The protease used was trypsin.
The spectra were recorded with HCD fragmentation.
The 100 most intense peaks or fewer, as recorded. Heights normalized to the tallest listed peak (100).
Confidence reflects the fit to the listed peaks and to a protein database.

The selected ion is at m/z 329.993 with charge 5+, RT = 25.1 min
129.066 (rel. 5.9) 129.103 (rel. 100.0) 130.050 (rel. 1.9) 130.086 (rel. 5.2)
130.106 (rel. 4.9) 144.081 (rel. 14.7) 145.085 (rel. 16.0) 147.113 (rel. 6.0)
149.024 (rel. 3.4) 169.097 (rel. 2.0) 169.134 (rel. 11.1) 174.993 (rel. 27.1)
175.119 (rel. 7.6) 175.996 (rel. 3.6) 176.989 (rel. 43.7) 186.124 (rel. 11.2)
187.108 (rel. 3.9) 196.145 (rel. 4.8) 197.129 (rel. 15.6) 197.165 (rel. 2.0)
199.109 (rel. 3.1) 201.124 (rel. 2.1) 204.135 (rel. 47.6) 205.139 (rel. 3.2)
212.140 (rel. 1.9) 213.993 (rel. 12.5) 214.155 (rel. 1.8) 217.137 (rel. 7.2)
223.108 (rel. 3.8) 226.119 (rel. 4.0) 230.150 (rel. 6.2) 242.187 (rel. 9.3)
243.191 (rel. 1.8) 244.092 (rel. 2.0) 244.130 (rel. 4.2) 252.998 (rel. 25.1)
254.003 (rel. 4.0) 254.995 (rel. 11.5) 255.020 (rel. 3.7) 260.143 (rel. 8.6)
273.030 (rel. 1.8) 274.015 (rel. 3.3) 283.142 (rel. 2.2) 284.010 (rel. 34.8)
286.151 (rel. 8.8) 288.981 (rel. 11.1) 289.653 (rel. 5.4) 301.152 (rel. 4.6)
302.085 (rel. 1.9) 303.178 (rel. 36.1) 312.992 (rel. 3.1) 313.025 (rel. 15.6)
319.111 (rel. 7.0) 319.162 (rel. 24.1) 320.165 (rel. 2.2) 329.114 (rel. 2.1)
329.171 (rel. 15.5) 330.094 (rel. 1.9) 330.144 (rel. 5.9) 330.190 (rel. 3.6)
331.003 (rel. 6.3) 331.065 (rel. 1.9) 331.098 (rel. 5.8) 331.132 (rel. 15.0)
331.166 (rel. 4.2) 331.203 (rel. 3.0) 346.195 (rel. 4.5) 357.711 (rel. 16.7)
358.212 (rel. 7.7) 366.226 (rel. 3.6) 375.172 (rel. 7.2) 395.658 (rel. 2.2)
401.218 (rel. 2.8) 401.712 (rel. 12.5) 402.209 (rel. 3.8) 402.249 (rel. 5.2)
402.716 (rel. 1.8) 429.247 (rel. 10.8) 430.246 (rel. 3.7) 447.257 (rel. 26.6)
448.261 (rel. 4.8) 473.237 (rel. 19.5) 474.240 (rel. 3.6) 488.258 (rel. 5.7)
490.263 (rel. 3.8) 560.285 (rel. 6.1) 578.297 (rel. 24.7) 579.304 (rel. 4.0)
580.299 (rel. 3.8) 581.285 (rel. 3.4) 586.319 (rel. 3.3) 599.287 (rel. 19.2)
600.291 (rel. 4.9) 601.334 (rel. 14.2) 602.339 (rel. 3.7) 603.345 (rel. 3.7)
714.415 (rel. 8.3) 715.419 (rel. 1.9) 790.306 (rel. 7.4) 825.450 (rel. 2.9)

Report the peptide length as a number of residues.
Residue count: 14.

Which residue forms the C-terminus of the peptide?
It is lysine (K).

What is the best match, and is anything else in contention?
IKTKQDIQIMKDGK - very high

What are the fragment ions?
y_1-H2O+ at 129.103; y_1-NH3+ at 130.086; y_1-H2O+ iso1 at 130.106; y_1+ at 147.113; y_2-H2O+ at 186.124; y_2-NH3+ at 187.108; y_2+ at 204.135; y_2+ iso1 at 205.139; b_2+ at 242.187; b_2+ iso1 at 243.191; y_5++ at 289.653; y_3-H2O+ at 301.152; y_3+ at 319.162; y_3+ iso1 at 320.165; y_6++ at 346.195; b_6++ at 357.711; internal TKQ at 358.212; internal MKD at 375.172; y_7-H2O++ at 401.218; y_7-NH3++ at 401.712; y_4-H2O+ at 429.247; y_4+ at 447.257; y_4+ iso1 at 448.261; internal TKQD at 473.237; internal TKQD iso1 at 474.240; internal IMKD at 488.258; y_5-H2O+ at 560.285; y_5+ at 578.297; y_5+ iso1 at 579.304; b_6+ at 714.415; b_6+ iso1 at 715.419